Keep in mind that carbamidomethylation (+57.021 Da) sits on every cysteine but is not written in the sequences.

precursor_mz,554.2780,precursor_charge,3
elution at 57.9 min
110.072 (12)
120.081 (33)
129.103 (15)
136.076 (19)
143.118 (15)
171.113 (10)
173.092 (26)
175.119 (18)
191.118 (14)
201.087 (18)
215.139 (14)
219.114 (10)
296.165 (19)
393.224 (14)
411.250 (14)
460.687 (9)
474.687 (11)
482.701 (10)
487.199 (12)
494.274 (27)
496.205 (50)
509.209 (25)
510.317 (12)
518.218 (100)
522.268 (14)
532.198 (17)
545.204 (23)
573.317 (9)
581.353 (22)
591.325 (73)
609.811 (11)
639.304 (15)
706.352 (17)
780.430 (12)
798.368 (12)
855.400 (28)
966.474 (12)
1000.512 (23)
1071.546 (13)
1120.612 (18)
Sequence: AEEIFAGYYDVQKK (confidence 90%)
Formula: C77H113N17O24 | Error: -1.4 ppm | Intensity explained: 21% | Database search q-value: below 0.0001 | Precursor neutral mass: 1659.812 Da | Stretches of unproven order: A1-E2, E3-I4, G7-Y8, Y9-K14
Labelled peaks: 120.081 [imm. F], 129.103 [y(1)-H2O], 136.076 [imm. Y], 173.092 [a(2)], 201.087 [b(2)], 609.811 [y(10)^2], 780.430 [y(6)], 1000.512 [y(8)], 1071.546 [y(9)]
Another precursor seems to contribute: FALAHPEEALAVVHR, 3+, precursor 553.97. Ions: 175.119 [y(1)], 219.114 [b(2)], 411.250 [y(3)], 510.317 [y(4)], 581.353 [y(5)], 966.474 [b(9)], 1120.612 [y(10)]

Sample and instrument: Biological source: Moorella thermoacetica ATCC 39073. Conditions of this sample: strain: ATCC 39073. Proteins were subjected to digestion with trypsin. Spectra from Orbitrap Fusion Lumos, fragmentation method HCD.